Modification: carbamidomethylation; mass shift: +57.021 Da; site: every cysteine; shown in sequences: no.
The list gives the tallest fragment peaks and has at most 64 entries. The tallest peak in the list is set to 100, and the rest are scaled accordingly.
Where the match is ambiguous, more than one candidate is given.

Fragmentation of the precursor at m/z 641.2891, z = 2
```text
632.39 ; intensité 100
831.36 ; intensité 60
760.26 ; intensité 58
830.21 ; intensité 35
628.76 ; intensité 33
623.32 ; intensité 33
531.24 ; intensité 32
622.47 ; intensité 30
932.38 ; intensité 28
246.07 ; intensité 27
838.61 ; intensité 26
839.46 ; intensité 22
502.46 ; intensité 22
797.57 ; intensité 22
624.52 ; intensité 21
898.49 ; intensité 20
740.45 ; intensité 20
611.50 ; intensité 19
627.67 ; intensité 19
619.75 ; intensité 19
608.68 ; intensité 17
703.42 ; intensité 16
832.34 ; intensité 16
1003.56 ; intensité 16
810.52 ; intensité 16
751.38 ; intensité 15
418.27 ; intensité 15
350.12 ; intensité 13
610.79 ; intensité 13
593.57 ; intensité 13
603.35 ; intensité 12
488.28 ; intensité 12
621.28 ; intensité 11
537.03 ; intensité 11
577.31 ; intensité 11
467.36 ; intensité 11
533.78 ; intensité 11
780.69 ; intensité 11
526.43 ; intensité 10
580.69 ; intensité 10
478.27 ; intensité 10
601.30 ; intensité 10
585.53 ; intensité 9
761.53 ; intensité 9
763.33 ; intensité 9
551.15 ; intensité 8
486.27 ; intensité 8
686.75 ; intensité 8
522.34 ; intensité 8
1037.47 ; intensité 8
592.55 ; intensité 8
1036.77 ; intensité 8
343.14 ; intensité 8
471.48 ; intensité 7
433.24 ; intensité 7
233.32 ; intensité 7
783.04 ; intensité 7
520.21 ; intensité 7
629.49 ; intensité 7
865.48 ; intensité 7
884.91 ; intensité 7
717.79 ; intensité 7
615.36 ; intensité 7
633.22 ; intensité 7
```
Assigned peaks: 246.07 = y2 +AR | 418.27 = y4 +GD | 531.24 = y5 +I | 760.26 = y7 +ND | 831.36 = y8 +A | 932.38 = y9 +T | 1003.56 = y10 +A | 502.46 = y10++ | 350.12 = b3 +YDA | 751.38 = b7 | 343.14 = y3-H2O | 433.24 = b4-H2O | 632.39 = p-H2O++ | 832.34 = y8 M+1
Assignment: YDATANDIGDAR (confident, 99%)
Modifications: none | Formula: C52H80N16O22 | Calculated monoisotopic mass: 1280.5633 Da | Explained intensity: 38% | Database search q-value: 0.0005 | Residues whose order the peaks leave open: Y1-D2, N6-D7, G9-D10, A11-R12

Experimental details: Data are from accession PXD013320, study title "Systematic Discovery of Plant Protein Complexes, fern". Source organism: Ceratopteris richardii. The protease here was trypsin. The instrument was Orbitrap Fusion. MS2 resolution: low (0.5 m/z tolerance).